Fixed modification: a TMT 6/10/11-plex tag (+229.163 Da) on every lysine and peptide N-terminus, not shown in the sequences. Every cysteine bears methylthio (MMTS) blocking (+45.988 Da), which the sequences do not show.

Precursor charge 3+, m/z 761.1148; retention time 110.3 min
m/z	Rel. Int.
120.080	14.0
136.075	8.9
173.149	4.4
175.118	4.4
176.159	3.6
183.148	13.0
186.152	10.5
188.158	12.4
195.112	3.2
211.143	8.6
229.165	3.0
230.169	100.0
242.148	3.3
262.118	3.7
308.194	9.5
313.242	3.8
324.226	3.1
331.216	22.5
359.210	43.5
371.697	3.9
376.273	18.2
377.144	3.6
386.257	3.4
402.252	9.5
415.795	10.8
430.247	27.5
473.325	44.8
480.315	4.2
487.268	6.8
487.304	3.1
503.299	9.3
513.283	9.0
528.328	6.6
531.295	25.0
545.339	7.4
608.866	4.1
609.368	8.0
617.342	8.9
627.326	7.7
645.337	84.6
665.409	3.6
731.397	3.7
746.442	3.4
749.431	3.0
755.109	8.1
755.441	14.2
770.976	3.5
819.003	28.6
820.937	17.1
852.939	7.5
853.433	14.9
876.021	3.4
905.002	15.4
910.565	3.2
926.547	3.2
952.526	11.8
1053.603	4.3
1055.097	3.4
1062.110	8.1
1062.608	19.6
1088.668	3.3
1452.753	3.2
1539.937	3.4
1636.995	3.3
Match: EATNPPIIQEEKPK (confidence 99%)
Molecular formula: C94[13C]12H176N21[15N]3O30; Error: -3.2 ppm; Intensity explained: 74%; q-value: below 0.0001; Order not fixed by the main ion series: P6-I7
Fragment ions: int. PI-CO at 183.148, int. PP at 195.112, int. PI at 211.143, whole tag at 230.169, int. IQ at 242.148, int. PPI at 308.194, int. PII at 324.226, a1 at 331.216, b1 at 359.210, y1 at 376.273, a2 at 402.252, y3²⁺ at 415.795, b2 at 430.247, y2 at 473.325, y4²⁺ at 480.315, int. EK at 487.304, a3 at 503.299, b3-H2O at 513.283, b3 at 531.295, y6²⁺ at 608.866, a4 at 617.342, b4-H2O at 627.326, b4 at 645.337, y7²⁺ at 665.409, precursor-H2O³⁺ at 755.109, precursor-NH3³⁺ at 755.441, y10²⁺ at 819.003, y11²⁺ at 876.021, b12²⁺ at 905.002, y12²⁺ at 926.547, b7 at 952.526, y5 at 1088.668, y9 at 1539.937, y10 at 1636.995

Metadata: Organisms in this study: Mus musculus and Rattus norvegicus. Digestion was done with trypsin. Run on Q Exactive HF.